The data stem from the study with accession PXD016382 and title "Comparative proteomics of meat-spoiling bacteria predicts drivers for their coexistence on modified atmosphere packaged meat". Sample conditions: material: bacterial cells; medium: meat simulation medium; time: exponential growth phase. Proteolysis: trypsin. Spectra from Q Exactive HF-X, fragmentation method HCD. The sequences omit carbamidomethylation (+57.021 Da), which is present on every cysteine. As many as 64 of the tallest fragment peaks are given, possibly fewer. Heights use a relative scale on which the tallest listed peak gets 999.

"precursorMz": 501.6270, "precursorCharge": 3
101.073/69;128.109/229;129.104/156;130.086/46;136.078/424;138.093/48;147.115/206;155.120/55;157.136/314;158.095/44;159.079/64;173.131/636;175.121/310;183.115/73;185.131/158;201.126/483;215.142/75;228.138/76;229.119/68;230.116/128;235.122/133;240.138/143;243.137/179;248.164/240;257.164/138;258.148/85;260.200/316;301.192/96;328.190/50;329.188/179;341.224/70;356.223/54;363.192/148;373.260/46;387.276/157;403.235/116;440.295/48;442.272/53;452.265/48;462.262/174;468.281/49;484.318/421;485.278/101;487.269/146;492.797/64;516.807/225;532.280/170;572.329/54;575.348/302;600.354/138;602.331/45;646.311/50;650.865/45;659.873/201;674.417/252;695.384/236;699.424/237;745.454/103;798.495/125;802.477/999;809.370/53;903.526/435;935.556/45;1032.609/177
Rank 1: LAGTQPHVVIGTPGR
ID confidence: 0.99
Alternatives: nothing close
Calculated mass: 1501.8365 Da
Mass error: +15.1 ppm
Explained intensity: 23%
Backbone bonds with an ion: 8 of 14
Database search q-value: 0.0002
From protein: DEAD-box ATP-dependent RNA helicase CshB (cshB, A0AAW9K4T5)
Protein positions: 120-134
Taxon: Carnobacterium maltaromaticum
Precursor neutral mass: 1501.859 Da
Order not shown by the fragments: L1-A2, G3-Q5, G11-G14
What each peak is: y(1) at 175.121, y(5) at 487.269, y(6) at 600.354, y(7) at 699.424, y(8) at 798.495, y(9) at 935.556, y(9)^2+ at 468.281, y(10) at 1032.609, y(10)^2+ at 516.807, y(13)^2+ at 659.873, b(2) at 185.131, b(9)^2+ at 452.265, y(1)-NH3 at 158.095, y(11)-NH3^2+ at 572.329, y(13)-H2O^2+ at 650.865, a(2) at 157.136, int(AGT) at 230.116, immonium Q at 101.073
Probably mixed in: VTGAVLVDTK (2+), giving y(1) at 147.115, b(2) at 201.126, y(2) at 248.164, b(3) at 258.148, b(4) at 329.188, y(3) at 363.192, y(4) at 462.262, y(5) at 575.348, y(6) at 674.417, y(7) at 745.454, y(8) at 802.477, y(9) at 903.526